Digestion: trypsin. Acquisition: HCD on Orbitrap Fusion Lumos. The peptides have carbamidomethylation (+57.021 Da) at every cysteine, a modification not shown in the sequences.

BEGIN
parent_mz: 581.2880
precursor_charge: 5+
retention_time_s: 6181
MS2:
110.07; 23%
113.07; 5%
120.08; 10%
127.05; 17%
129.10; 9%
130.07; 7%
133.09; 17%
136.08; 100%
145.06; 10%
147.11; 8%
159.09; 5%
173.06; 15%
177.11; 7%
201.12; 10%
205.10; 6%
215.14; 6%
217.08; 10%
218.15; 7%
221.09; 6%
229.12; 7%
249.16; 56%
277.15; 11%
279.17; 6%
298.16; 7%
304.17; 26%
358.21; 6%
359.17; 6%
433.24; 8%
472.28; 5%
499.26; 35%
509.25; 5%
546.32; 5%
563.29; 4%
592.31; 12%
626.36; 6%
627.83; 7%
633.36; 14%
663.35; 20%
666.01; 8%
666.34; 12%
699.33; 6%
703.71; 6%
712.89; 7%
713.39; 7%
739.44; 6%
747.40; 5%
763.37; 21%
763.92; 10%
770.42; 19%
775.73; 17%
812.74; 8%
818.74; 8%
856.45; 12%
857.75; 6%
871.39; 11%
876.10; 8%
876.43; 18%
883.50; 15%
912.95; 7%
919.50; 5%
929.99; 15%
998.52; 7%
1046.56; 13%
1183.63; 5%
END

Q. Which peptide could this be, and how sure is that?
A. LYGDESELHFWTVAAHYLHSLSQAK (confident, 99%)

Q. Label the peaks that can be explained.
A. 147.11 = y1 +K, 218.15 = y2 +A, 433.24 = y4 +SQ, 546.32 = y5 +L, 633.36 = y6 +S, 770.42 = y7 +H, 883.50 = y8 +L, 1046.56 = y9 +Y, 1183.63 = y10 +H, 592.31 = y10^2+, 627.83 = y11^2+ +A, 663.35 = y12^2+ +A, 712.89 = y13^2+ +V, 856.45 = y15^2+ +WT, 929.99 = y16^2+ +F, 998.52 = y17^2+ +H, 666.01 = y17^3+, 703.71 = y18^3+ +L, 775.73 = y20^3+ +SE, 818.74 = y21^3+ +E, 876.10 = y23^3+ +GD, 277.15 = b2 +LY, 129.10 = y1-18, 201.12 = y2-17, 249.16 = a2, 145.06 = int. GD-28, 173.06 = int. GD, 217.08 = int. ES, 221.09 = int. YG, 110.07 = Imm-H, 120.08 = Imm-F, 136.08 = Imm-Y, 159.09 = Imm-W, 666.34 = y17^3+ iso1, 713.39 = y13^2+ iso1, 876.43 = y23^3+ iso1

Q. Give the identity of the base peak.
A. For m/z 136.08, the assignment is Imm-Y: the immonium ion of tyrosine.

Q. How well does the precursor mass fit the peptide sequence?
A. Calc. m/z 581.2890, error -1.7 ppm.